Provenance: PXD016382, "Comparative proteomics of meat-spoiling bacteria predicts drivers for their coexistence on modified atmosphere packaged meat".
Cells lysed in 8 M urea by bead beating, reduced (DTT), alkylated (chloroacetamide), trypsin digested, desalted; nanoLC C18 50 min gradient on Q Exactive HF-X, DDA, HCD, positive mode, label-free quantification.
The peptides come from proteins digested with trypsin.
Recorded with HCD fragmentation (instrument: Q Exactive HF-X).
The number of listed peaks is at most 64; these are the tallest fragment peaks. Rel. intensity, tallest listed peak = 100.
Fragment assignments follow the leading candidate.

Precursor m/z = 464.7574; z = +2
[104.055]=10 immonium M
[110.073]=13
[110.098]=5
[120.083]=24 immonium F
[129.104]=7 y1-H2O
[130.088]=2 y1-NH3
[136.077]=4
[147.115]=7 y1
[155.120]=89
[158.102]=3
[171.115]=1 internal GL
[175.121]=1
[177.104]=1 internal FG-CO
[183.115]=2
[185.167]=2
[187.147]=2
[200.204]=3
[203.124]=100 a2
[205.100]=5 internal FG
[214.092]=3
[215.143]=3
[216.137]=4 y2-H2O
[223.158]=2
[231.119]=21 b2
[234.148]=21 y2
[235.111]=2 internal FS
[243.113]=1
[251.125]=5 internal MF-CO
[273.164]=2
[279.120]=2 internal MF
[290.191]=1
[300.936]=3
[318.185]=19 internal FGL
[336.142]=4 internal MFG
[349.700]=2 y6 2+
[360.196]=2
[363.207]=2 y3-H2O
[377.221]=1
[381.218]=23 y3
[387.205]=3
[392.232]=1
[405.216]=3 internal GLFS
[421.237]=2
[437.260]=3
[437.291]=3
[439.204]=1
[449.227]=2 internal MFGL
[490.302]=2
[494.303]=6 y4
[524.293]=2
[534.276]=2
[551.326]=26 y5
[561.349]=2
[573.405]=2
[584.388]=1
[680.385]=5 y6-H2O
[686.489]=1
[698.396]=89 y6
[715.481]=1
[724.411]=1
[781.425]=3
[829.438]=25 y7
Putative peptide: VMFGLFSK (very high)
Modified residues: none; Chemical formula: C45H69N9O10S; Error: +12.3 ppm; Share of listed intensity explained: 71%; Bonds covered: 7 of 7; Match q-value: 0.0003; Neutral mass: 927.500 Da; Order not fixed by the main ion series: none